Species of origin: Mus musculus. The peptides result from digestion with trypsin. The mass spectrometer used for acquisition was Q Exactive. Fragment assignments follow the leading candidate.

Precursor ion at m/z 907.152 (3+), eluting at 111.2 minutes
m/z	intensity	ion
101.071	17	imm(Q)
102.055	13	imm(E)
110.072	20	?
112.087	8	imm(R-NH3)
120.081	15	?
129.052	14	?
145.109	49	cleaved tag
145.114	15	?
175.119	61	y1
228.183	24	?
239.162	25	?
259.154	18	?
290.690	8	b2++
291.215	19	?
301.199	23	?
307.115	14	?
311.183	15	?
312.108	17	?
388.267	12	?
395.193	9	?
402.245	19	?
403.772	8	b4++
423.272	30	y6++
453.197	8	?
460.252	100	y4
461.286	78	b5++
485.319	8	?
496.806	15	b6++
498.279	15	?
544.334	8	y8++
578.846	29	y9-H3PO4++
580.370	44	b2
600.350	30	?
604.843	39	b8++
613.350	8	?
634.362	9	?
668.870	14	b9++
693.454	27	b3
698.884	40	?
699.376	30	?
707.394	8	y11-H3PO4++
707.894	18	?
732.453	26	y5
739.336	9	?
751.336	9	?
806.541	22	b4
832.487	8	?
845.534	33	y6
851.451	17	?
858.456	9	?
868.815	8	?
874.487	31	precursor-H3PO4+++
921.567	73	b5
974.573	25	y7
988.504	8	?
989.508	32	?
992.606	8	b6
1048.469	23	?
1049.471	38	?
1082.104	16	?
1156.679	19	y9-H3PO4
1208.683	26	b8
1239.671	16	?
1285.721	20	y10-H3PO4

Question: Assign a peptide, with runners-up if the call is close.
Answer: (itraq4)-YK(itraq4)ILDATDQES(ph)LELK(itraq4)PTSR (99%)

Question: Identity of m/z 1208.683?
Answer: The annotation at m/z 1208.683 is b8, which stands for the first 8 residues (YKILDATD), charge 1+.